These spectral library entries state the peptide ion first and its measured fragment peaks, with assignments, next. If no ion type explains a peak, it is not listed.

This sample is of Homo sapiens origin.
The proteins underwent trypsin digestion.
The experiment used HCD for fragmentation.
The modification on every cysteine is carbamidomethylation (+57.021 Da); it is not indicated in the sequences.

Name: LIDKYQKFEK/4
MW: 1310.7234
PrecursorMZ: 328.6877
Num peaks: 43
101.071 17 imm Q
101.108 27 imm K
102.055 23 imm E
120.081 127 imm F
129.102 999 y1-H2O
130.086 194 y1-NH3
136.076 205 imm Y
147.113 291 y1
199.180 342 a2
201.123 53 internal ID-CO
227.175 35 b2
229.118 39 internal ID
244.129 149 internal DK
249.123 29 internal FE-CO
257.160 22 internal QK
258.144 110 y2-H2O
276.155 88 y2
277.118 30 internal FE
292.128 68 internal YQ
324.183 36 y7+++
331.186 18 y5-H2O++
331.677 38 y5-NH3++
362.525 215 y8+++
400.220 147 y9+++
407.192 69 internal DKY
413.210 20 y6-NH3++
420.223 30 internal KYQ
421.723 137 y6++
423.223 213 y3
476.766 24 y7-H2O++
477.259 64 y7-NH3++
485.770 258 y7++
533.308 25 y4-H2O
534.279 109 y8-H2O++
534.774 142 y8-NH3++
543.284 754 y8++
551.318 122 y4
567.291 38 internal YQKF
661.365 34 y5-H2O
662.349 59 y5-NH3
679.375 98 y5
824.427 32 y6-H2O
842.439 294 y6
P(correct): 99%

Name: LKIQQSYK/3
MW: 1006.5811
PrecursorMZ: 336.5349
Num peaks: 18
129.103 999 y1-H2O
130.087 227 y1-NH3
136.076 227 imm Y
147.113 358 y1
225.160 32 b2-NH3
242.187 122 b2
310.178 48 y2
397.209 243 y3
439.242 185 y7-NH3++
447.757 209 y7++
507.259 50 y4-H2O
508.243 126 y4-NH3
525.266 69 y4
635.321 35 y5-H2O
636.302 192 y5-NH3
653.331 112 y5
749.384 35 y6-NH3
766.409 57 y6
P(correct): 99%

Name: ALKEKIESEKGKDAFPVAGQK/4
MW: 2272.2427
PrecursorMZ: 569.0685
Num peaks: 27
101.072 57 imm Q
102.056 45 imm E
120.081 304 imm F
129.103 999 y1-H2O
130.087 104 y1-NH3
147.113 127 y1
157.134 303 a2
185.129 57 b2
257.125 27 internal AGQ
257.161 28 y2-H2O
258.145 72 y2-NH3
268.166 27 internal PVA
275.171 26 y2
300.180 153 y6++
313.224 21 b3
315.167 29 y3-NH3
325.188 26 internal PVAG
332.193 97 y3
371.230 36 internal LKE
403.230 300 y4
442.267 59 b4
502.300 111 y5
559.309 25 y11++
582.328 57 y6-NH3
599.353 393 y6
817.460 25 y8
932.487 30 y9
P(correct): 99%

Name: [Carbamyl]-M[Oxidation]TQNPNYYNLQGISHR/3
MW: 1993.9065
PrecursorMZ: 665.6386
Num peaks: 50
191.048 418 b1
212.102 287 internal NP
230.113 151 internal TQ
243.108 38 internal QN
250.118 34 internal NY-CO
274.085 178 b2-H2O
278.112 92 internal NY
292.094 163 b2
312.178 91 y2
326.146 66 internal NPN
340.184 35 y6-H2O++
340.678 49 y6-NH3++
344.155 88 internal TQN
375.166 143 internal PNY
399.208 423 y3
402.142 54 b3-H2O
403.127 78 b3-NH3
405.733 33 y7++
462.751 52 y8++
489.209 44 internal NPNY
512.294 95 y4
516.186 51 b4-H2O
517.169 52 b4-NH3
538.228 47 internal PNYY
544.284 75 y9++
569.314 782 y5
625.815 94 y10++
680.346 77 y6-NH3
682.837 96 y11++
697.372 575 y6
722.360 38 y12-H2O++
722.852 181 y12-NH3++
723.352 183 y12-NH3++ M+1
727.283 35 b6-H2O
731.363 999 y12++
765.355 34 internal PNYYNL
779.873 135 y13-NH3++
788.384 294 y13++
810.454 275 y7
890.344 34 b7-H2O
894.415 60 y15-NH3++
902.938 95 y15++
907.479 49 y8-NH3
924.498 418 y8
1070.533 45 y9-NH3
1087.561 393 y9
1250.625 193 y10
1364.664 73 y11
1461.722 133 y12
1575.770 34 y13
P(correct): 99%

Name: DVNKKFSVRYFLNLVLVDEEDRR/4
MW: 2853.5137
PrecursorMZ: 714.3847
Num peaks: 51
112.087 15 imm R-NH3
166.113 999 y2++
175.119 211 y1
187.107 541 a2
215.102 157 b2
223.627 91 y3++
243.145 153 internal NK
288.147 61 y4++
313.209 18 y2-H2O
314.192 18 y2-NH3
327.201 16 internal NLV
329.145 36 b3
331.219 222 y2
343.664 85 y5-H2O++
344.160 18 y5-NH3++
352.669 422 y5++
440.217 16 b4-NH3
459.716 32 y7++
516.258 50 y8++
585.338 16 b5
660.864 122 y21++++
661.110 130 y21++++ M+1
679.357 56 y11++
685.629 155 y22++++
685.880 159 y22++++ M+1
686.128 187 y22++++ M+2
708.378 90 y17+++
709.879 66 p-H2O++++
710.129 245 p-NH3++++
710.381 224 p-NH3++++ M+1
757.401 351 y18+++
797.930 28 b13-NH3++
800.101 406 y19+++
802.328 61 y6-NH3
806.439 64 b13++
806.940 83 b13++ M+1
809.430 16 y13++
819.355 32 y6
842.796 203 y20+++
862.979 75 b14++
863.479 87 b14++ M+1
880.813 261 y21+++
890.967 60 y14++
901.409 42 y7-NH3
912.511 83 b15++
913.008 106 b15++ M+1
960.512 42 y15-NH3++
969.049 45 b16++
969.550 68 b16++ M+1
1014.492 47 y8-NH3
1262.659 48 b21++
P(correct): 99%